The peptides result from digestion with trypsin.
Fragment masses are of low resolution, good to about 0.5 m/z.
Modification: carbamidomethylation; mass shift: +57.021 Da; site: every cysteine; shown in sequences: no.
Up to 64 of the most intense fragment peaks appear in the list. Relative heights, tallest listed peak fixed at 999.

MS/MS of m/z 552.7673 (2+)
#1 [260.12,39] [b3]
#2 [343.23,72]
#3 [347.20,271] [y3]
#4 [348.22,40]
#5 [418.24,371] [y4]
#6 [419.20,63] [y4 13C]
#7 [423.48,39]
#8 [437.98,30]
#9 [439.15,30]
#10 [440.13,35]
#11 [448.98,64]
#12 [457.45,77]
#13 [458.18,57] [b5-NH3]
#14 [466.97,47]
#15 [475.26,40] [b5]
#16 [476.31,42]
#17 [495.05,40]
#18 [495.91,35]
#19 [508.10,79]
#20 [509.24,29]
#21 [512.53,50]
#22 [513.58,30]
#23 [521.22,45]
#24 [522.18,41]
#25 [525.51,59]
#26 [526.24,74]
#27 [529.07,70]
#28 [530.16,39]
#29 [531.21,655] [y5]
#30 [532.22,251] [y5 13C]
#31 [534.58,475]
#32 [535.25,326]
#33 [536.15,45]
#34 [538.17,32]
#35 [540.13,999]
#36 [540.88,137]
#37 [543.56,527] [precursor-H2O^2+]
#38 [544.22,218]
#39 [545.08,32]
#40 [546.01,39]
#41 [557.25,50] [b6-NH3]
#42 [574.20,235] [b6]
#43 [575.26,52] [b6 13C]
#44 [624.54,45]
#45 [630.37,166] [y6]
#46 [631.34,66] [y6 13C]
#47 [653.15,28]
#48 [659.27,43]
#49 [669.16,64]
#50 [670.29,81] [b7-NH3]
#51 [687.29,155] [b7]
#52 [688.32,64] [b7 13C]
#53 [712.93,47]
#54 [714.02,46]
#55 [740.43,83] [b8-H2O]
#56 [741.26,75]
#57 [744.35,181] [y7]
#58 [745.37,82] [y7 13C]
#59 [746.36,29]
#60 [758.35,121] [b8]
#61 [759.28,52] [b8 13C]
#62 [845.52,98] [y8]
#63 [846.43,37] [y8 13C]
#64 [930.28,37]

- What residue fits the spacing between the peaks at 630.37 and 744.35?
  A gap of 113.98 fits asparagine (N), residue mass 114.04.

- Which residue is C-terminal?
  It is arginine (R).

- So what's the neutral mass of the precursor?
  1103.520 Da, found by subtracting 1.00728 from the m/z and multiplying the difference by 2.

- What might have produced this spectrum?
  DGSTNVLAGDR [firm, 99%]

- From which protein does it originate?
  Neural cell adhesion molecule 1 (A0A8W8L2H7), residues 263 to 273 (not unique: other genes encoding it, 3).